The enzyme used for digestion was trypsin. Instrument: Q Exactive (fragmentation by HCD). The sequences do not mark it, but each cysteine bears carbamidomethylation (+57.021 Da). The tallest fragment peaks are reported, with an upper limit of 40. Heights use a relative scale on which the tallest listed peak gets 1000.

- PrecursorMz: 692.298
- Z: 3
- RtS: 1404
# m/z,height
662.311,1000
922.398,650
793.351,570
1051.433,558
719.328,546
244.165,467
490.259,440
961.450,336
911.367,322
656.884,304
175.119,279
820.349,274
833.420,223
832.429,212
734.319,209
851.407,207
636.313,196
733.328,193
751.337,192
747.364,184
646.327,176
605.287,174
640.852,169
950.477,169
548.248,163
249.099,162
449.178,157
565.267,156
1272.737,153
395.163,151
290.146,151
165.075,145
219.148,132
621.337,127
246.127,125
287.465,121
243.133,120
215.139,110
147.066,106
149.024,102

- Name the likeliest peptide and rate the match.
  QHEAVADCLEEMGDTVDR
Certainty: very strong

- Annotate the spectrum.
  m/z 175.119: y1
m/z 215.139: internal LE-CO
m/z 243.133: internal LE
m/z 249.099: b2-NH3
m/z 290.146: y2
m/z 395.163: b3
m/z 449.178: b4-NH3
m/z 490.259: y4
m/z 548.248: b5-NH3
m/z 565.267: b5
m/z 605.287: y5
m/z 636.313: b6
m/z 662.311: y6
m/z 733.328: b7-H2O
m/z 734.319: b7-NH3
m/z 751.337: b7
m/z 793.351: y7
m/z 911.367: b8
m/z 922.398: y8
m/z 1051.433: y9

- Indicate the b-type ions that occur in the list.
  b3, b5, b6, b7 and b8.